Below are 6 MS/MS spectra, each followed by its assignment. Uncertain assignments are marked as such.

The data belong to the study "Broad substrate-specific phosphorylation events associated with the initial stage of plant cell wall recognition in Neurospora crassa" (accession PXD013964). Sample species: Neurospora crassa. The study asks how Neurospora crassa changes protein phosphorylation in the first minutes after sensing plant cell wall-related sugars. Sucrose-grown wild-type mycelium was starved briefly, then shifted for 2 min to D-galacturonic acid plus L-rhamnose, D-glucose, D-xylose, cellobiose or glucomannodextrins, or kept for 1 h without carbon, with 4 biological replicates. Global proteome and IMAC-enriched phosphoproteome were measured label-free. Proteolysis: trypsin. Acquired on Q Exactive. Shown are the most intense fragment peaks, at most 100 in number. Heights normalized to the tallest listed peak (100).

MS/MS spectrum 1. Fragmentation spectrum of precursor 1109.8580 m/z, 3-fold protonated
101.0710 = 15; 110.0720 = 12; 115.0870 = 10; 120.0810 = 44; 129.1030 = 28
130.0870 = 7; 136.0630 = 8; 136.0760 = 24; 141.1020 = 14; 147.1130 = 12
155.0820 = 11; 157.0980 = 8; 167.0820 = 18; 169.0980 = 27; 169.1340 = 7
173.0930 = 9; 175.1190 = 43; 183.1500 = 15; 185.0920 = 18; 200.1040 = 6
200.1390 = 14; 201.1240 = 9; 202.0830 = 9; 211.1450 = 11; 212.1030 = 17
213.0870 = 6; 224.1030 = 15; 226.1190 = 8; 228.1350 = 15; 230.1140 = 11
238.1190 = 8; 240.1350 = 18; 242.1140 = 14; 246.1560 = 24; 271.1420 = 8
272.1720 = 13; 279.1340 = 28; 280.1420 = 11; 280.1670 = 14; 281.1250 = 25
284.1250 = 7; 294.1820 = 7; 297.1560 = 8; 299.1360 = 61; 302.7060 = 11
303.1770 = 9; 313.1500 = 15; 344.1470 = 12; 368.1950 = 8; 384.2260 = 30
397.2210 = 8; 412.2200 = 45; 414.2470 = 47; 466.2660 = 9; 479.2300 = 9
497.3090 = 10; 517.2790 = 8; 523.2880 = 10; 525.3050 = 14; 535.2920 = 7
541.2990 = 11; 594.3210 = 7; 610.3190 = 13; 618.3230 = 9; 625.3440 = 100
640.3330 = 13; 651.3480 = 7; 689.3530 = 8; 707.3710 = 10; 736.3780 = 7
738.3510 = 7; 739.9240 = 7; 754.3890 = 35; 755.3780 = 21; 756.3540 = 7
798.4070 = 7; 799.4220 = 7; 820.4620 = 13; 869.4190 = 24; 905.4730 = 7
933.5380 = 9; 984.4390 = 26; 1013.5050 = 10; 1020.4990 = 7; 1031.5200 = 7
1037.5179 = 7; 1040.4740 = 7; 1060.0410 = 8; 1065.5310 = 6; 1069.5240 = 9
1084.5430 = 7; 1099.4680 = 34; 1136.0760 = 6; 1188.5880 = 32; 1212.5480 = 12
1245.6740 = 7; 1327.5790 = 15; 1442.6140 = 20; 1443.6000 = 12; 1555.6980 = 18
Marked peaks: 175.1190 (y1 +R); 246.1560 (y2 +A); 414.2470 (y4 +PA); 625.3440 (y6 +PN); 754.3890 (y7 +E); 869.4190 (y8 +D); 984.4390 (y9 +D); 1099.4680 (y10 +D); 1212.5480 (y11 +L); 1327.5790 (y12 +D); 1442.6140 (y13 +D); 1555.6980 (y14 +L); 173.0930 (b2 +AT); 541.2990 (b6); 397.2210 (y4-NH3); 736.3780 (y7-H2O); 155.0820 (b2-H2O); 242.1140 (b3-H2O); 313.1500 (b4-H2O); 523.2880 (b6-H2O); 610.3190 (b7-H3PO4); 707.3710 (b8-H3PO4); 1037.5179 (b12-H3PO4); 240.1350 (PAA internal); 281.1250 (PSN-H2O internal); 299.1360 (PSN internal); 344.1470 (LDD internal); 412.2200 (LPSN internal); 525.3050 (PSNIL internal); 640.3330 (PSNILD internal)
Possible sequences:
1. ATSAPLS(ph)PSATALLPSNILDDLDDDEPNPAAR, 0.65
2. ATSAPLSPS(ph)ATALLPSNILDDLDDDEPNPAAR, 0.15
3. ATSAPLSPSAT(ph)ALLPSNILDDLDDDEPNPAAR, 0.10
4. ATSAPLSPSATALLPS(ph)NILDDLDDDEPNPAAR, 0.05
The peaks do not settle the modification site.
From protein: Fibronectin type-III domain-containing protein (NCU03136, Q7SDV4)
Neutral mass: 3326.552 Da

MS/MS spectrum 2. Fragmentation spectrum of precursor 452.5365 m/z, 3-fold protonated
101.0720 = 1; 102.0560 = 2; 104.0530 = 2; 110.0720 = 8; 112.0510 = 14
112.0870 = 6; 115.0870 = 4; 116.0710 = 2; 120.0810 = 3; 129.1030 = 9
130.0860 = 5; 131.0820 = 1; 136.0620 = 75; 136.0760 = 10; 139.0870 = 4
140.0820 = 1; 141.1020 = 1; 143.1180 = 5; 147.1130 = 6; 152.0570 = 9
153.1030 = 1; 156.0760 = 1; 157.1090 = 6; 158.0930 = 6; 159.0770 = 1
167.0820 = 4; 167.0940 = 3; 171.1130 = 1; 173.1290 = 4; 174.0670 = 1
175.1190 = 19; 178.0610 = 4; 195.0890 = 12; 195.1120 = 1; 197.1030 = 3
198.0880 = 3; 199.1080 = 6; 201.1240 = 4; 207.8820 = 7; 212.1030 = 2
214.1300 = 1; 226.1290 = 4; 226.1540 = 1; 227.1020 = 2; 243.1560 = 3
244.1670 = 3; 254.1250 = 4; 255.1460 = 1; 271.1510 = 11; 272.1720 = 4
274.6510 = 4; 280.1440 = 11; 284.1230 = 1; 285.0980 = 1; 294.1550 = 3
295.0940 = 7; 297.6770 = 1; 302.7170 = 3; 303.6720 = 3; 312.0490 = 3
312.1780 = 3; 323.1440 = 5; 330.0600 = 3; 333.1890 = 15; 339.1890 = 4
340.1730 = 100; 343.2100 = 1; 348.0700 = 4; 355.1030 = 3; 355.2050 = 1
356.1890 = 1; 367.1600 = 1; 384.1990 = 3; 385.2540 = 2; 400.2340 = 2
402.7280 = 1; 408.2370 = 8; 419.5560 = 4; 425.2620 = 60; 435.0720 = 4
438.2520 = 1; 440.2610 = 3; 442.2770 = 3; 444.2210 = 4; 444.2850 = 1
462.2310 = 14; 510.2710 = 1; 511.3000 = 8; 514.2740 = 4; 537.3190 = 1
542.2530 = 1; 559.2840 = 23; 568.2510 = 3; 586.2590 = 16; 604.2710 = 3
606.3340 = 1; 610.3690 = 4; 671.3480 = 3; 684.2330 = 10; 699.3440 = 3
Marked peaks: 175.1190 (y1 +R); 333.1890 (y3 +GT); 462.2310 (y4 +E); 559.2840 (y5 +P); 280.1440 (y5 2+); 214.1300 (b2 +GR); 684.2330 (b6); 157.1090 (y1-H2O); 158.0930 (y1-NH3); 444.2210 (y4-H2O); 542.2530 (y5-NH3); 197.1030 (b2-NH3); 384.1990 (b4-H2O); 586.2590 (b6-H3PO4); 699.3440 (b7-H3PO4); 102.0560 (immonium E); 112.0870 (immonium R-NH3)
Possible sequences:
1. GRSTS(ph)DLPEGTR, 0.40
2. GRS(ph)TSDLPEGTR, 0.30
3. GRST(ph)SDLPEGTR, 0.25
The peaks do not settle the modification site.
From protein: Regulator of G protein signaling superfamily (NCU03153, Q7SEX8)
Neutral mass: 1354.588 Da

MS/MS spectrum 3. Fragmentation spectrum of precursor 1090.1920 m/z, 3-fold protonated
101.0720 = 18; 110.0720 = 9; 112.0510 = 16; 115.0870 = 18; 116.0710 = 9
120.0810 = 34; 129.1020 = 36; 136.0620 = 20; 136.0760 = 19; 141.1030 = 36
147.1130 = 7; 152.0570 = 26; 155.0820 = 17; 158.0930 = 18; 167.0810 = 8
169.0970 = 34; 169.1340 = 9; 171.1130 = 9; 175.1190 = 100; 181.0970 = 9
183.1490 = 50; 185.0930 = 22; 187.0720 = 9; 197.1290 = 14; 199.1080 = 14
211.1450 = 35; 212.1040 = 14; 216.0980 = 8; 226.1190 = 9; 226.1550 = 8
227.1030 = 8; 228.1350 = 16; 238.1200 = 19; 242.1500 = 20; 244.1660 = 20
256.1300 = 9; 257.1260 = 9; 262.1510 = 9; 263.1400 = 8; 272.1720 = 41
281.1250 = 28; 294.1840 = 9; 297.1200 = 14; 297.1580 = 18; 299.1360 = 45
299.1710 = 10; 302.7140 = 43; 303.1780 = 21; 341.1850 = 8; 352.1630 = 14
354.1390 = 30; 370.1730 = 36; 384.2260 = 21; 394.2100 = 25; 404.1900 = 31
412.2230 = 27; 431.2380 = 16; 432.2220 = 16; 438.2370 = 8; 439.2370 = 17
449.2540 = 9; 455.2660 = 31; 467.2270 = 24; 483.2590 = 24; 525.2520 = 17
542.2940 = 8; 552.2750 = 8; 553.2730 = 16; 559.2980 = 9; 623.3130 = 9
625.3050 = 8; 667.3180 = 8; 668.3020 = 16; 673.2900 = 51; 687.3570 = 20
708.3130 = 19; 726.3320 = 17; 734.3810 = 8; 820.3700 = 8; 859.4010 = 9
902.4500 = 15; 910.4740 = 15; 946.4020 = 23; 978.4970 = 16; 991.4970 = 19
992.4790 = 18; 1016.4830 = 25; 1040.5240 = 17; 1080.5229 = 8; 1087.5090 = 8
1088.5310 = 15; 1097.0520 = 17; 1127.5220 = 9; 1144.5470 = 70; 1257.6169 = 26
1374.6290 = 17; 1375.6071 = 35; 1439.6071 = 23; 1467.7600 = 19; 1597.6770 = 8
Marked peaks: 175.1190 (y1 +R); 303.1780 (y2 +Q); 431.2380 (y3 +Q); 559.2980 (y4 +Q); 687.3570 (y5 +Q); 902.4500 (y7 +SQ); 1016.4830 (y8 +N); 1087.5090 (y9 +A); 1144.5470 (y10 +G); 1257.6169 (y11 +I); 1467.7600 (y13 +PI); 734.3810 (y13 2+); 1097.0520 (y21 2+); 1127.5220 (y10-NH3); 991.4970 (y19-NH3 2+); 1088.5310 (y21-NH3 2+); 297.1200 (b3-NH3); 354.1390 (b4-NH3); 467.2270 (b5-NH3); 553.2730 (b6-H2O); 667.3180 (b7-H2O); 668.3020 (b7-NH3); 978.4970 (b10-H3PO4); 101.0720 (a1); 158.0930 (a2); 242.1500 (IGA internal); 281.1250 (SNP-H2O internal); 297.1580 (PAQ internal); 299.1360 (SNP internal); 299.1710 (QGL internal); 394.2100 (PPAQ internal); 412.2230 (LSNP internal); 525.2520 (PPAQM internal)
Possible sequences:
1. QGQGLSNPLT(ph)PPAQMGGSPIIGANSQQQQQR, 0.75
2. QGQGLSNPLTPPAQMGGS(ph)PIIGANSQQQQQR, 0.10
3. QGQGLS(ph)NPLTPPAQMGGSPIIGANSQQQQQR, 0.05
The peaks do not settle the modification site.
From protein: Purine utilization positive regulator (pco-1, Q7S9N1)
Neutral mass: 3267.554 Da

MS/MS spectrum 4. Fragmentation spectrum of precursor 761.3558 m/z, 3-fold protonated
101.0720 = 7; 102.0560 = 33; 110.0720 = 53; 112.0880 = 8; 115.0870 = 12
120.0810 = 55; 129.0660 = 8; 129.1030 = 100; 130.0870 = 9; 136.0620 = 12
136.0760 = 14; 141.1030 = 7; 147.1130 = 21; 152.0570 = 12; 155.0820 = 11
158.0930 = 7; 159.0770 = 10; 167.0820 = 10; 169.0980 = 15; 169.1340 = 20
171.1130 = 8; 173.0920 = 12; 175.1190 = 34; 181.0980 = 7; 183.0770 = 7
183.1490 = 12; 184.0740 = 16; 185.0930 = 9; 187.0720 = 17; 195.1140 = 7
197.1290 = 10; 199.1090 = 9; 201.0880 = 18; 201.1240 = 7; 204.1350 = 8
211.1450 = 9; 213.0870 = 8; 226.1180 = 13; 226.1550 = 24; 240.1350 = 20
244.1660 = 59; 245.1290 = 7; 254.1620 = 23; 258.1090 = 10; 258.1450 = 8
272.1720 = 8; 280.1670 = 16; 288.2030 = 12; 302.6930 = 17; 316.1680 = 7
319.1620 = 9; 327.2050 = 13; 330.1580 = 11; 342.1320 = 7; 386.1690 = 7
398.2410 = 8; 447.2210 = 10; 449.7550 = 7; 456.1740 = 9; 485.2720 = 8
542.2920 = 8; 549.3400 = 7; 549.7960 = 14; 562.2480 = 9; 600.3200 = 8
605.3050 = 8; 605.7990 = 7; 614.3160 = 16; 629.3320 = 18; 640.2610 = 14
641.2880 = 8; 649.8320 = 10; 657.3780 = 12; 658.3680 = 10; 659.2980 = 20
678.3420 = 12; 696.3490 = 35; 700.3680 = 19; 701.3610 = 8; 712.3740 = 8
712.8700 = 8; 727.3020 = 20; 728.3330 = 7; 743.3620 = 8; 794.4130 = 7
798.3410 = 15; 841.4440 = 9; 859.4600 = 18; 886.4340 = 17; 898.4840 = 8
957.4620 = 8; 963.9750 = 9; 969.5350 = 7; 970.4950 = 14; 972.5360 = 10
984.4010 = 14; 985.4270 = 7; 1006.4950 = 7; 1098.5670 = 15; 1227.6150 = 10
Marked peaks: 147.1130 (y1 +K); 244.1660 (y2 +P); 640.2610 (y6); 727.3020 (y7 +S); 798.3410 (y8 +A); 984.4010 (y10 +GE); 258.1450 (b2 +KE); 449.7550 (b7 2+); 969.5350 (b8 +A); 485.2720 (b8 2+); 1098.5670 (b9 +E); 549.7960 (b9 2+); 1227.6150 (b10 +E); 614.3160 (b10 2+); 649.8320 (b11 2+ +A); 678.3420 (b12 2+ +G); 129.1030 (y1-H2O); 130.0870 (y1-NH3); 226.1550 (y2-H2O); 327.2050 (y3-H3PO4); 398.2410 (y4-H3PO4); 542.2920 (y6-H3PO4); 629.3320 (y7-H3PO4); 700.3680 (y8-H3PO4); 886.4340 (y10-H3PO4); 957.4620 (y11-H3PO4); 963.9750 (y19-H3PO4 2+); 240.1350 (b2-H2O); 605.3050 (b10-H2O 2+); 605.7990 (b10-NH3 2+); 258.1090 (EAG internal); 102.0560 (immonium E); 112.0880 (immonium R-NH3)
Possible sequences:
1. KEIERLEAEEAGEASGSAT(ph)PK, 0.98
Monoisotopic mass: 2281.0475 Da
Intensity explained: 40%
From protein: Nuclear segregation protein (NCU05304, Q7S8Z6)
Neutral mass: 2281.046 Da

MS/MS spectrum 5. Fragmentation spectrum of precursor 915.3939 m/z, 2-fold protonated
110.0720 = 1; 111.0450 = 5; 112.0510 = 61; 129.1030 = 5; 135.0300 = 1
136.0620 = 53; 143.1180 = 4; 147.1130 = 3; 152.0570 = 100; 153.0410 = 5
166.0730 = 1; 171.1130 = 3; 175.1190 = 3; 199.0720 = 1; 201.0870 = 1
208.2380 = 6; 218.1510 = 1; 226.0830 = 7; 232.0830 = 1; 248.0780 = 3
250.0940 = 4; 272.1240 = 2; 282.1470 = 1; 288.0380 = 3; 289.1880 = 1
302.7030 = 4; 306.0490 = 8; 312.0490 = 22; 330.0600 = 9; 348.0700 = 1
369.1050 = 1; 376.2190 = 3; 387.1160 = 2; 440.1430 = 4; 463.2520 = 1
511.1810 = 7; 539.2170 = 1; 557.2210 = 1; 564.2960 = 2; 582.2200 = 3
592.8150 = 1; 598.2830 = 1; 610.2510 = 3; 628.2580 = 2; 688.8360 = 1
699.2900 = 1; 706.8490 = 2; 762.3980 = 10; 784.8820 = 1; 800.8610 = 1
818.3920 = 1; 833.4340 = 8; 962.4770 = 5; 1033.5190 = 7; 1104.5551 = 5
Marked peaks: 147.1130 (y1 +K); 218.1510 (y2 +A); 289.1880 (y3 +A); 376.2190 (y4 +S); 463.2520 (y5 +S); 564.2960 (y6 +T); 762.3980 (y8 +PT); 833.4340 (y9 +A); 962.4770 (y10 +E); 1033.5190 (y11 +A); 1104.5551 (y12 +A); 171.1130 (b2 +AV); 129.1030 (y1-H2O); 557.2210 (b6-H3PO4); 628.2580 (b7-H3PO4); 699.2900 (b8-H3PO4); 143.1180 (a2)
Possible sequences:
1. AVSS(ph)DDAAAEAPTTSSAAK, 0.55
2. AVS(ph)SDDAAAEAPTTSSAAK, 0.35
The peaks do not settle the modification site.
From protein: COP9 signalosome complex subunit 6 (csn-6, Q7S8C8)
Neutral mass: 1828.773 Da

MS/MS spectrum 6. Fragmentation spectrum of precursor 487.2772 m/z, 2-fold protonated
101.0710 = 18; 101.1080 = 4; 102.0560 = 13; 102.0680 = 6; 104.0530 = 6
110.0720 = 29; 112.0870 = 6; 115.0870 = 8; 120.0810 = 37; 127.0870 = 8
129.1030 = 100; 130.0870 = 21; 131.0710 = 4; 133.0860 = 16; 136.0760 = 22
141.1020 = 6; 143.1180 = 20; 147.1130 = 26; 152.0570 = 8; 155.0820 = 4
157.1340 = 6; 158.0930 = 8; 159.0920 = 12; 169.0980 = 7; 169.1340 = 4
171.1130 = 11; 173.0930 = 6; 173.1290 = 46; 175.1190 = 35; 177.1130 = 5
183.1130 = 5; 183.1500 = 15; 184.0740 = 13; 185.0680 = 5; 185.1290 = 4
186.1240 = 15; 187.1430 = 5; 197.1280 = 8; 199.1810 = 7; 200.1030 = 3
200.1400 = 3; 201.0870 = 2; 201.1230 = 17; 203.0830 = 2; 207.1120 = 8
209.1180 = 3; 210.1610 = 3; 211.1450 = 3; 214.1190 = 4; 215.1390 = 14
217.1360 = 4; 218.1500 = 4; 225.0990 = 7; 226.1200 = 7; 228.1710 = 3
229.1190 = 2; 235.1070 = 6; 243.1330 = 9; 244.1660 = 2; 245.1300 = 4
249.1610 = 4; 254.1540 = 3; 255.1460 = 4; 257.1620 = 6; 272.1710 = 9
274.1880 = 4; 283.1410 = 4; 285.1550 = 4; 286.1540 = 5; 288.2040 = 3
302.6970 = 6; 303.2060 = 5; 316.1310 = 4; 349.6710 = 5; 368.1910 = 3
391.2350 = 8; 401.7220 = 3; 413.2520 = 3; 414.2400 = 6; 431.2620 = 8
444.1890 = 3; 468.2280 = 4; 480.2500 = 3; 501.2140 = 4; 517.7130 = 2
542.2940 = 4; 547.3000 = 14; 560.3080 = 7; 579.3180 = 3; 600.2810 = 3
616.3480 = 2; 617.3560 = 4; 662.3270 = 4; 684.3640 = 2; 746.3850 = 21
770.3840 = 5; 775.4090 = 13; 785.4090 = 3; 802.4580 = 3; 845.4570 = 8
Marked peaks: 147.1130 (y1 +K); 303.2060 (y3 +GV); 431.2620 (y4 +Q); 560.3080 (y5 +E); 746.3850 (y6 +W); 845.4570 (y7 +V); 228.1710 (b2 +KV); 129.1030 (y1-H2O); 130.0870 (y1-NH3); 413.2520 (y4-H2O); 414.2400 (y4-NH3); 542.2940 (y5-H2O); 210.1610 (b2-H2O); 211.1450 (b2-NH3); 101.1080 (a1); 101.0710 (immonium Q); 102.0560 (immonium E); 159.0920 (immonium W)
Possible sequences:
1. KVWEQGVK, 0.90
Monoisotopic mass: 972.5393 Da
Intensity explained: 30%
From protein: 60s ribosomal protein (NCU08344, Q7RW15)
Neutral mass: 972.540 Da